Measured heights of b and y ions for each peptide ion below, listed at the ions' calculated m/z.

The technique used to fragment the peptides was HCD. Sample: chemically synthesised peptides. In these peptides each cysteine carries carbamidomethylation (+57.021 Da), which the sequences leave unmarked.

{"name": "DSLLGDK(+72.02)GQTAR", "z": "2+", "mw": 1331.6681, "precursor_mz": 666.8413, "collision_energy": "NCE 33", "productMz": [175.119,203.066,246.156,316.150,347.204,366.704,424.217,429.234,452.728,475.262,486.256,509.270,532.284,544.267,609.328,732.400,847.427,904.448,1017.532,1087.527,1130.616], "I": [1237,887,283,1863,582,136,122,208,137,263,157,637,2197,173,130,3052,1360,10000,3416,245,186], "ion": ["y1","b2","y2","b3","y3","y6++","y7++","b4","y8++","y4","b5","y9++","y5","b10++","y11++","y6","y7","y8","y9","b10","y10"]}

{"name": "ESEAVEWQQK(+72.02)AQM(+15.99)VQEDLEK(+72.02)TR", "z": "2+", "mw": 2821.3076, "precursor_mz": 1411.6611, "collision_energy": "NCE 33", "productMz": [175.119,217.082,276.167,346.124,417.162,476.283,516.230,605.325,645.273,718.409,833.436,962.479,1090.537,1189.606,1336.641], "I": [3252,2529,4858,3672,5303,5566,3137,4827,1564,10000,4854,5430,8179,5781,2103], "ion": ["y1","b2","y2","b3","b4","y3","b5","y4","b6","y5","y6","y7","y8","y9","y10"]}

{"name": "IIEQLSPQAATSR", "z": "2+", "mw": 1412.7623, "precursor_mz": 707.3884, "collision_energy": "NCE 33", "productMz": [175.119,227.175,262.151,356.218,363.199,365.696,409.212,434.236,484.277,505.273,597.361,633.331,730.384,817.416,930.500,1058.559,1187.601,1300.686], "I": [942,3198,363,1038,627,948,237,649,1366,878,308,324,9150,10000,5024,2712,4873,151], "ion": ["y1","b2","y2","b3","y3","y7++","y8++","y4","b4","y5","b5","y6","y7","y8","y9","y10","y11","y12"]}

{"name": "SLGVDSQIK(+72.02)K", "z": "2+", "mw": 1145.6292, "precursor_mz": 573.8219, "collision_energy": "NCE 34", "productMz": [147.113,201.123,258.145,347.229,357.213,460.313,472.240,588.372,675.404,790.430,800.415,889.499,946.520], "I": [1603,4099,4207,4226,257,1647,207,333,2378,5869,519,1174,10000], "ion": ["y1","b2","b3","y2","b4","y3","b5","y4","y5","y6","b8","y7","y8"]}

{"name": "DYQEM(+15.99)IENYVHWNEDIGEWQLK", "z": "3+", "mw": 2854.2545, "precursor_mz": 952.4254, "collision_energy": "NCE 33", "productMz": [147.113,260.197,279.098,388.255,407.156,536.199,574.335,760.399,777.870,873.483,988.510,1030.479,1117.552,1231.595,1417.675,1554.734], "I": [7324,8120,7764,3860,7925,3076,4907,10000,7241,6284,5063,2737,3066,7944,9893,6279], "ion": ["y1","y2","b2","y3","b3","b4","y4","y6","y12++","y7","y8","y16++","y9","y10","y11","y12"]}

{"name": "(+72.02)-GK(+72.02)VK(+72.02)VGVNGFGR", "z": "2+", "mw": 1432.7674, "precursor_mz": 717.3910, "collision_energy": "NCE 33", "productMz": [130.050,175.119,232.140,330.166,379.209,429.234,436.230,629.350,728.419,785.440], "I": [158,552,473,10000,435,4343,5220,1357,147,137], "ion": ["b1","y1","y2","b2","y3","b3","y4","b4","b5","b6"]}

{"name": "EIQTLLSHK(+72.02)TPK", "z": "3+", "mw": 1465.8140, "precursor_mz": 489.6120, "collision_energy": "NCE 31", "productMz": [147.113,243.134,244.166,341.698,345.213,371.193,385.214,441.756,472.240,498.298,545.329,548.822,612.851,682.388,769.420,882.504,995.588], "I": [5912,3538,6920,2714,3561,564,4080,8947,5938,10000,2618,9269,2230,2405,7440,4158,1130], "ion": ["y1","b2","y2","y5++","y3","b3","y6++","y7++","b4","y8++","y4","y9++","y10++","y5","y6","y7","y8"]}

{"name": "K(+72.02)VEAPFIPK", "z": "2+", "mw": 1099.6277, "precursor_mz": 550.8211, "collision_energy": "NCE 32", "productMz": [147.113,244.166,299.166,300.192,357.250,372.700,429.234,429.242,477.768,500.271,504.318,597.324,601.371,672.408,744.393,801.451,857.477,900.519], "I": [1501,10000,293,2534,707,6,1786,1786,9,1639,228,232,1903,1199,620,3860,461,1256], "ion": ["y1","y2","b5++","b2","y3","b6++","b3","b7++","b8++","b4","y4","b5","y5","y6","b6","y7","b7","y8"]}

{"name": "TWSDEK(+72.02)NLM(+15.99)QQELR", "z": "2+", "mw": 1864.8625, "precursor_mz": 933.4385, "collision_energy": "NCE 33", "productMz": [175.119,288.134,288.203,417.246,545.304,933.482,1047.525], "I": [10000,2202,7085,1382,7139,8335,2993], "ion": ["y1","b2","y2","y3","y4","y7","y8"]}

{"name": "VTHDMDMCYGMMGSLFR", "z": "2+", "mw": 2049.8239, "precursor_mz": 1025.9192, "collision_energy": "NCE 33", "productMz": [175.119,201.123,322.187,338.182,453.209,579.325,699.277,710.365,830.317,898.427,925.861,1061.491,1221.521,1352.562,1467.589,1598.629,1713.656], "I": [7915,1696,2849,3076,6675,3188,4290,3933,2812,7998,5249,7993,7642,9229,7051,7349,10000], "ion": ["y1","b2","y2","b3","b4","y5","b6","y6","b7","y8","y15++","y9","y10","y11","y12","y13","y14"]}

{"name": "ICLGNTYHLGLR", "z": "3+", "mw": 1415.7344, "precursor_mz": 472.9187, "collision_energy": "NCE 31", "productMz": [175.119,274.122,288.203,298.187,345.224,379.719,387.206,458.309,480.224,487.264,515.775,572.317,595.367,652.332,659.318,758.431,859.478,959.440,973.521,1030.543,1143.627], "I": [10000,5244,1130,1440,3694,690,1426,3899,323,678,2896,3604,5762,2947,72,2421,1665,251,1283,3796,280], "ion": ["y1","b2","y2","y5++","y3","y6++","b3","y4","b8++","y8++","y9++","y10++","y5","y11++","b6","y6","y7","b8","y8","y9","y10"]}

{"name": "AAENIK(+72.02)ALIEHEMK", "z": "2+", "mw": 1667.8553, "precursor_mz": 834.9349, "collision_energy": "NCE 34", "productMz": [143.081,147.113,272.124,278.153,386.167,407.196,499.251,544.255,673.297,786.381,899.466,970.503,1170.619,1283.703], "I": [10000,9941,5376,1561,9600,2217,5063,8423,6094,4988,5400,7896,7056,1460], "ion": ["b2","y1","b3","y2","b4","y3","b5","y4","y5","y6","y7","y8","y9","y10"]}

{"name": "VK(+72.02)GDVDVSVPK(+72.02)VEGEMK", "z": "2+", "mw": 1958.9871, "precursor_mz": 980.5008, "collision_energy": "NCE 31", "productMz": [147.113,278.153,300.192,357.213,464.217,472.240,571.309,593.260,686.336,692.328,695.350,785.404,892.444,989.497,1088.566,1175.598,1274.666,1389.693,1488.761,1496.784,1603.788,1660.810], "I": [1711,1578,6626,722,2030,3989,1183,3306,1225,1158,117,616,298,10000,1396,5542,1561,2532,599,102,248,1503], "ion": ["y1","y2","b2","b3","y4","b4","b5","y5","b6","y6","y12++","b7","y7","y8","y9","y10","y11","y12","y13","b13","y14","y15"]}